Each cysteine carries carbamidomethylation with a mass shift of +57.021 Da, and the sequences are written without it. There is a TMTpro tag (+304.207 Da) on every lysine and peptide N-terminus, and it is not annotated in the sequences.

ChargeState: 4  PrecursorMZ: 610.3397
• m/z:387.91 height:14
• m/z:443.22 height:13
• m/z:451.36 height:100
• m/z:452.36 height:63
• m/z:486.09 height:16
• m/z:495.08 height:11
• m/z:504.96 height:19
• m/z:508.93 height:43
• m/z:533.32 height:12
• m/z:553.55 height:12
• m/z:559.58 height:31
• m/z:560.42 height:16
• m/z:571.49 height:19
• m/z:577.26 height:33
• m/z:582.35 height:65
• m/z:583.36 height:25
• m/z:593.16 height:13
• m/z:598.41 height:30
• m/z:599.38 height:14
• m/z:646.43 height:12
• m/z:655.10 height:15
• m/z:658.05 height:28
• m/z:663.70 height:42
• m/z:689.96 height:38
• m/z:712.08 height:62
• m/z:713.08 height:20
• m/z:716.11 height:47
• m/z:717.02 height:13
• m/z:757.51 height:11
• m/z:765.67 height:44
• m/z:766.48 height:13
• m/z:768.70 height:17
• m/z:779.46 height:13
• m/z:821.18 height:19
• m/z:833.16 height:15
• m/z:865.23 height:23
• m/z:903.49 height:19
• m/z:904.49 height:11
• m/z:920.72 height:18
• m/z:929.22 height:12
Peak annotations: y1 at 451.36, y2 at 582.35, y6++ at 504.96, y8++ at 655.10, y9++ at 712.08, y10++ at 768.70, y11++ at 833.16, b2 at 533.32, b3 at 646.43, b5 at 903.49, b9++ at 716.11, b10++ at 765.67, b12++ at 865.23, b13++ at 929.22, y2 iso1 at 583.36, b5 iso1 at 904.49
Sequence: LDLQEINNWVQAQMK (confident, 99%)
Precursor error: +0.5 ppm
Intensity explained: 48%
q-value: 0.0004
Protein: Pigment epithelium-derived factor (SERPINF1, P36955)
Protein positions: 175-189

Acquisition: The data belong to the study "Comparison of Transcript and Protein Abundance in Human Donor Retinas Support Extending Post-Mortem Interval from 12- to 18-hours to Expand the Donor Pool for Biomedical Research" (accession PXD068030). Derived from Homo sapiens. Sample details: material: retina (macular punch inferior to fovea); mixed in multiplex: post-mortem interval 12 h and 18 h, 7 donors; fraction: high pH fraction 34% acetonitrile. Cleaved with trypsin. Fragmentation was carried out by CID, with Orbitrap Eclipse as the instrument. Fragment m/z values are accurate only to about 0.5.